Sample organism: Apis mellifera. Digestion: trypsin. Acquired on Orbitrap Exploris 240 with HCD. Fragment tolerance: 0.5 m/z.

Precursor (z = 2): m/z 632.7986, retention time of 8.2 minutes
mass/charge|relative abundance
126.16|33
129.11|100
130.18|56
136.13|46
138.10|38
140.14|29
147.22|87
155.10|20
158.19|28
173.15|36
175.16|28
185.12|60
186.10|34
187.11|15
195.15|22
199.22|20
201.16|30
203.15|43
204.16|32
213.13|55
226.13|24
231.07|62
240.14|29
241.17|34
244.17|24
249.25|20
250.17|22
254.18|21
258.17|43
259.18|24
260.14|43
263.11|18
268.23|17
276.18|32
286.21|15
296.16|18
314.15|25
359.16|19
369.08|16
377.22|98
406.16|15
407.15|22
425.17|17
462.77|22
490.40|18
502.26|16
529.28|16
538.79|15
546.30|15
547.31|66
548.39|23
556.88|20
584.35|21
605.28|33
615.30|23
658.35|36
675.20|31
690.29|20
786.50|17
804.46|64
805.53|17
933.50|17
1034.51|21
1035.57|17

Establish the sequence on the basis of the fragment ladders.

The neutral mass is 1263.583 Da for the 2+ precursor at m/z 632.7986.

y ions, from the C-terminus, starting at water plus a proton (19.018):
y1 147.22: +128.20 = K/Q
y2 276.18: +128.96 = E
y3 377.22: +101.04 = T
y4 490.40: +113.18 = L/I
y5 547.31: +56.91 = G
y6 675.20: +127.89 = K/Q
y7 804.46: +129.26 = E
y8 933.50: +129.04 = E
y9 1034.51: +101.01 = T
Remainder from the last y ion to MH+: 230.08 = a mass that would fit D + D, or E + T, or M + V

What the steps support is [gap 230.08]TEE(K/Q)GLTE(K/Q); they leave the rest open. Read L as L or I.

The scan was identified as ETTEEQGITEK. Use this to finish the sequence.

- ET: calculated 230.090, observed 230.08
Its calculated mass is 1263.583 Da, and the precursor gives 1263.583.

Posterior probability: 0.99
Assignments:
* 129.11 = y(1)-H2O
* 377.22 = y(3)
* 147.22 = y(1)
* 547.31 = y(5)
* 804.46 = y(7)
* 231.07 = b(2)
* 213.13 = b(2)-H2O
* 203.15 = a(2)
* 276.18 = y(2)
* 675.20 = y(6)
* 314.15 = b(3)-H2O
* 548.39 = y(5) iso1
* 1034.51 = y(9)
* 690.29 = a(6)
* 359.16 = y(3)-H2O
* 490.40 = y(4)
* 933.50 = y(8)
* 805.53 = y(7) iso1
* 1035.57 = y(9) iso1
* 529.28 = y(5)-H2O